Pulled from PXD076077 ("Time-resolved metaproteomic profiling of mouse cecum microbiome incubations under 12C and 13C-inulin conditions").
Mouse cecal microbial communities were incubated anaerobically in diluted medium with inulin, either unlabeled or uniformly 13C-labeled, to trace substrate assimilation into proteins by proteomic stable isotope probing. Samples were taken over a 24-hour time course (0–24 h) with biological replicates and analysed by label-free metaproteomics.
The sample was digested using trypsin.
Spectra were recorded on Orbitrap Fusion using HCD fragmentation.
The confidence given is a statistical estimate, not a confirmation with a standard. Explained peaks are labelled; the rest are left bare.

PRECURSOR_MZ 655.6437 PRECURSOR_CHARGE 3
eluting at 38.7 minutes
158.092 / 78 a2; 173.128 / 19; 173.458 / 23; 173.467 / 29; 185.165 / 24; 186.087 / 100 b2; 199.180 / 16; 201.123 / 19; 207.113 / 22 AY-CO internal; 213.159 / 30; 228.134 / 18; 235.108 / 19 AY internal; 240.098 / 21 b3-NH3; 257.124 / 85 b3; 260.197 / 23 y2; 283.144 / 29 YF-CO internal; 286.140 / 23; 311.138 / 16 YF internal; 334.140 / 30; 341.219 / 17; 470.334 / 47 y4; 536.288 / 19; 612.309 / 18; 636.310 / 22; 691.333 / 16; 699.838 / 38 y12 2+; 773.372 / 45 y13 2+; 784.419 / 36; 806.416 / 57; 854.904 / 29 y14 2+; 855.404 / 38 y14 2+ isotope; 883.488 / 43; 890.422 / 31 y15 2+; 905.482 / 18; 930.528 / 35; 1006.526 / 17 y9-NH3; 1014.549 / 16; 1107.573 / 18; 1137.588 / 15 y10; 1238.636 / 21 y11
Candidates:
1) NAAYFC(+57.02)TNDAHTEPLLK - firm
Mods: carbamidomethylation on C6 | Calculated mass: 1963.9098 Da | Bond coverage: 8 of 16